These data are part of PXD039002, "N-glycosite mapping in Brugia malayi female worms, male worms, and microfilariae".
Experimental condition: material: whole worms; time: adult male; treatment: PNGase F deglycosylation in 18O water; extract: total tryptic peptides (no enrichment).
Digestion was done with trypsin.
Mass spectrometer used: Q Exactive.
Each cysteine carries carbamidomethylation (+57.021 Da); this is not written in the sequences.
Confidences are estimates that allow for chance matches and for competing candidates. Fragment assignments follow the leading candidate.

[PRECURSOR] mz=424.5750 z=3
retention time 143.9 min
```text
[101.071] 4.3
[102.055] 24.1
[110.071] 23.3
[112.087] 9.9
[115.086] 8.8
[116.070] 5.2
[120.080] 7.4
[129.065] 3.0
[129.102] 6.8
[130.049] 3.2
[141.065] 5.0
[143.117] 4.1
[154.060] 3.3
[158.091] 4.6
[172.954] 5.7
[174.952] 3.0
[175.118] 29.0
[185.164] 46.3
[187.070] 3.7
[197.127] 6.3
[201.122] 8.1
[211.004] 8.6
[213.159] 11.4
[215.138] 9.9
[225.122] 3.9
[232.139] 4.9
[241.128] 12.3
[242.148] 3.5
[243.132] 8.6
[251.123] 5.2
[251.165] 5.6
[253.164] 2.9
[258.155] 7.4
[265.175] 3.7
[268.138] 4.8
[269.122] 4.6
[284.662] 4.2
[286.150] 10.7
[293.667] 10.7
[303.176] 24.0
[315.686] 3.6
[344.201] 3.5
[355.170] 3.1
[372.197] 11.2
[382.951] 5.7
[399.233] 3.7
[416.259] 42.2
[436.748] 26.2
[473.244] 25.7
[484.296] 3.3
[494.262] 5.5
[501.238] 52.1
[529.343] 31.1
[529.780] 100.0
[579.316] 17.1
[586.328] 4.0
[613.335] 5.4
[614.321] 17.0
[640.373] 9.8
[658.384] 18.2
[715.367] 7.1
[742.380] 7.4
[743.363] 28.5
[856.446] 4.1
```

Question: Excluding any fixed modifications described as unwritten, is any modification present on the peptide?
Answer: None to report.

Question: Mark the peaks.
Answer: 175.12 = y1 +R, 303.18 = y2 +Q, 416.26 = y3 +L, 529.34 = y4 +I, 265.18 = y4^2+, 658.38 = y5 +E, 258.16 = b2 +TR, 372.20 = b3 +N, 501.24 = b4 +E, 251.12 = b4^2+, 614.32 = b5 +L, 743.36 = b6 +E, 856.45 = b7 +I, 158.09 = y1-NH3, 286.15 = y2-NH3, 399.23 = y3-NH3, 640.37 = y5-H2O, 241.13 = b2-NH3, 355.17 = b3-NH3, 344.20 = a3, 473.24 = a4, 586.33 = a5, 715.37 = a6, 215.14 = internal EL-CO, 225.12 = internal EL-H2O, 242.15 = internal LQ, 243.13 = internal EL, 101.07 = Imm-Q, 102.06 = Imm-E, 112.09 = Imm-R-NH3

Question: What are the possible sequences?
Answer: TRNELEILQR (confidence 0.99)